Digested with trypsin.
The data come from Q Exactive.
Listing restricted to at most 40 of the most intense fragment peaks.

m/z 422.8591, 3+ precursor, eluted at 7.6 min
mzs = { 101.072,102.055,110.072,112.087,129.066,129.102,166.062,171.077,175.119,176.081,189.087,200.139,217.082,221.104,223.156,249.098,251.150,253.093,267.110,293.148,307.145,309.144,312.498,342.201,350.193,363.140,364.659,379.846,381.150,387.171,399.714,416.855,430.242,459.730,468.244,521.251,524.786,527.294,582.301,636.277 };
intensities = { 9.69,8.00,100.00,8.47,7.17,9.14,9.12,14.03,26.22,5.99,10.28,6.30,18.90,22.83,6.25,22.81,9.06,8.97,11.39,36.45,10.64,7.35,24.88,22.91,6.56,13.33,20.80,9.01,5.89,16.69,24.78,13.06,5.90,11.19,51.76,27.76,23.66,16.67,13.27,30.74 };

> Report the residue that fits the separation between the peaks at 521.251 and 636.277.
Subtraction gives 115.026, which matches the residue mass of aspartate (D) (115.027).

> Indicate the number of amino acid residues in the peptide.
It has 10 residues.

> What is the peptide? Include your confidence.
1) EHNLHDVSC(cam)R, 0.99

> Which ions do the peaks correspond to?
- y1, 175.119
- y4, 521.251
- y5, 636.277
- y6 2+, 387.171
- y9 3+, 379.846
- b2, 267.110
- b3, 381.150
- b2-H2O, 249.098
- b3-H2O, 363.140
- b5-H2O 2+, 307.145
- b6-H2O 2+, 364.659
- a1, 102.055
- prec-H2O 3+, 416.855
- int(LH-CO), 223.156
- int(LH), 251.150
- int(HD), 253.093
- H immonium, 110.072
- R-NH3 immonium, 112.087